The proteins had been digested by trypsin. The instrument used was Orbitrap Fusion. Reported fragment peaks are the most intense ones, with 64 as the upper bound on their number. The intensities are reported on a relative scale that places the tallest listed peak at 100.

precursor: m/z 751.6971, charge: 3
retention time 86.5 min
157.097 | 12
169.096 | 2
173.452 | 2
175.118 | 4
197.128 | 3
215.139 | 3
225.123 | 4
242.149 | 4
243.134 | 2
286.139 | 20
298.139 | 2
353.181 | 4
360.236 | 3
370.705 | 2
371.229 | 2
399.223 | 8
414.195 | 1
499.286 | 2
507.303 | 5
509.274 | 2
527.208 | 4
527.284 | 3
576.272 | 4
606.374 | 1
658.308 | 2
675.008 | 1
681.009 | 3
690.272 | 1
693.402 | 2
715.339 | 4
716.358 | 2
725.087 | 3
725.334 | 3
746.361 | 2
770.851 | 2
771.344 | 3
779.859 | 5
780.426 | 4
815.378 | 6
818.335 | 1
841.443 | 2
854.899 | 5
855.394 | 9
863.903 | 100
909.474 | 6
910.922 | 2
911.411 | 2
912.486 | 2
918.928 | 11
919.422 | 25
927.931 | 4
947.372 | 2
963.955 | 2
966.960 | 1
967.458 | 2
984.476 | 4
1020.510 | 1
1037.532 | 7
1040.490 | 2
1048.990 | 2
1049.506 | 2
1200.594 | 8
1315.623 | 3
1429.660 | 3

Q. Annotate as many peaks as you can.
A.
mz,ion
175.118,y1
360.236,y3
507.303,y4
606.374,y5
693.402,y6
780.426,y7
909.474,y8
1037.532,y9
1200.594,y10
1315.623,y11
658.308,y11 2+
1429.660,y12
715.339,y12 2+
779.859,y13 2+
815.378,y14 2+
863.903,y15 2+
927.931,y16 2+
984.476,y17 2+
1048.990,y18 2+
157.097,b2
286.139,b3
399.223,b4
527.284,b5
1020.510,y9-NH3
770.851,y13-H2O 2+
771.344,y13-NH3 2+
854.899,y15-H2O 2+
855.394,y15-NH3 2+
918.928,y16-H2O 2+
919.422,y16-NH3 2+
1040.490,y18-NH3 2+
509.274,b5-H2O
371.229,a4
499.286,a5
169.096,internal PA
215.139,internal EL-CO
225.123,internal EL-H2O
242.149,internal LQ
243.134,internal EL
298.139,internal PAE
527.208,internal PAEND
690.272,internal PAENDY

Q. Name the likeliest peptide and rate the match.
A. GVELQPAENDYQESSVFGKR
ID confidence: 99%
Alternative assignments: none in contention